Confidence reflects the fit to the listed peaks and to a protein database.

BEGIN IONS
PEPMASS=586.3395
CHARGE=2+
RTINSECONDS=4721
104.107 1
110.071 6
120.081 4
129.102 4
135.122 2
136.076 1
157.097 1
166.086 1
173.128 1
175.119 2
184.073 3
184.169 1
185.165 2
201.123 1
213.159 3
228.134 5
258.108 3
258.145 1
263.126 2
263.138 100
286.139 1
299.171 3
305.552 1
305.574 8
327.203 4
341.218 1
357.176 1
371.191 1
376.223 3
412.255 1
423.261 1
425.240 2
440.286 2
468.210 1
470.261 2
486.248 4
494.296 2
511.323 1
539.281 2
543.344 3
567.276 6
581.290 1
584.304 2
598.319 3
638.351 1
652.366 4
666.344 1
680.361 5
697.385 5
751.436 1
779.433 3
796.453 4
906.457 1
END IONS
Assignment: VGEALNLVIPF
Chance of being right: 99%
PTMs: none
Molecular formula: C56H90N12O15
Error: -0.4 ppm
Bonds covered: 9 of 10
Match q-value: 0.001
Specificity: one end was not made by the enzyme
What each peak is: 166.086 [y1], 263.138 [y2], 376.223 [y3], 157.097 [b2], 286.139 [b3], 357.176 [b4], 470.261 [b5], 584.304 [b6], 697.385 [b7], 796.453 [b8], 567.276 [b6-NH3], 680.361 [b7-NH3], 779.433 [b8-NH3], 129.102 [a2], 258.145 [a3], 185.165 [internal LV-CO], 213.159 [internal LV], 228.134 [internal LN], 258.108 [internal GEA], 299.171 [internal ALN], 327.203 [internal NLV], 341.218 [internal LNL], 371.191 [internal GEAL], 412.255 [internal ALNL], 440.286 [internal LNLV], 120.081 [Imm-F]

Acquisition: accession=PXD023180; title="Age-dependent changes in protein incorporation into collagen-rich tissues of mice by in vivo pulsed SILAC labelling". Organism: Mus musculus. Conditions of this sample: treatment: pulsed SILAC heavy lysine diet. Digestion enzyme: trypsin. These are HCD spectra.